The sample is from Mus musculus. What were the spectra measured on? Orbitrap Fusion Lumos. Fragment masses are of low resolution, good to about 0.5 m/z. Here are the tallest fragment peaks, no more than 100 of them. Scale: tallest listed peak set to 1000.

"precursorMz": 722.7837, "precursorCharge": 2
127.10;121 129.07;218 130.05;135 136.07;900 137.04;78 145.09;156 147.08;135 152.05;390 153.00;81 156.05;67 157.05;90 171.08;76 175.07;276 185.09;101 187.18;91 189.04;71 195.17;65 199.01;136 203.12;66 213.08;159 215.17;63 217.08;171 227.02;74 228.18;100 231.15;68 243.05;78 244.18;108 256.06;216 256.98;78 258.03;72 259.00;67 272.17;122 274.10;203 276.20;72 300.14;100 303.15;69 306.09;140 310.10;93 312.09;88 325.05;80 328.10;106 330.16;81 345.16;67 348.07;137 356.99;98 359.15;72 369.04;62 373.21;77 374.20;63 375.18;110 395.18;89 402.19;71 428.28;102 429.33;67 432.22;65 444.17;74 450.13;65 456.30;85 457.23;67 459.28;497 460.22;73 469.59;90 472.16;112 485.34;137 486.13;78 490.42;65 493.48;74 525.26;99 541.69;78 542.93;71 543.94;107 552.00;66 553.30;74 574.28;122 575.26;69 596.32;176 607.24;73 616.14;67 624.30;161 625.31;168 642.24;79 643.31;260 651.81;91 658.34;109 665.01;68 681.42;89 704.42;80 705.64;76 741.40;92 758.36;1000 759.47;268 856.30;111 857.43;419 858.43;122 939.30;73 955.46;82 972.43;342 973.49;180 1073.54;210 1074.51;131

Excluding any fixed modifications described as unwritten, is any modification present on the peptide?
Yes, report phosphorylation on S8.

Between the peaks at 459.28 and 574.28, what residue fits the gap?
The gap amounts to 115.00; the matching residue is aspartate (D) at residue mass 115.03.

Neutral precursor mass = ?
The value is 1443.553 Da, the product of (m/z − 1.00728) and 2.

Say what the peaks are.
y(1) +R = 175.07 | y(3) +AV = 345.16 | y(4) +G = 402.19 | y(5) +G = 459.28 | y(6) +D = 574.28 | y(7) +S(ph) = 741.40 | y(8) +D = 856.30 | y(9) +V = 955.46 | b(2) +GS = 145.09 | b(4) +ET = 375.18 | b(7) +DVD = 704.42 | y(1)-H2O = 157.05 | y(7)-H3PO4 = 643.31 | y(8)-H3PO4 = 758.36 | y(9)-H3PO4 = 857.43 | y(10)-H3PO4 = 972.43 | b(2)-H2O = 127.10 | b(3)-H2O = 256.06 | b(5)-H2O = 472.16 | b(3) or y(2) = 274.10 | y(11)-H3PO4 or b(12)-H3PO4 = 1073.54 | y(5) 13C = 460.22 | y(8)-H3PO4 13C = 759.47 | y(9)-H3PO4 13C = 858.43 | y(10)-H3PO4 13C = 973.49

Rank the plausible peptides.
GSETDVDS(ph)DGGAVR (98%)

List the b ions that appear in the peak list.
b2, b4 and b7.

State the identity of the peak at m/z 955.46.
m/z 955.46 is y(9): the last 9 residues (VDSDGGAVR), charge 1+.

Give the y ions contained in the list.
y1, y3, y4, y5, y6, y7, y8 and y9.

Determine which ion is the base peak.
That's y(8)-H3PO4 at m/z 758.36, in other words the last 8 residues (DSDGGAVR), charge 1+ after loss of phosphoric acid.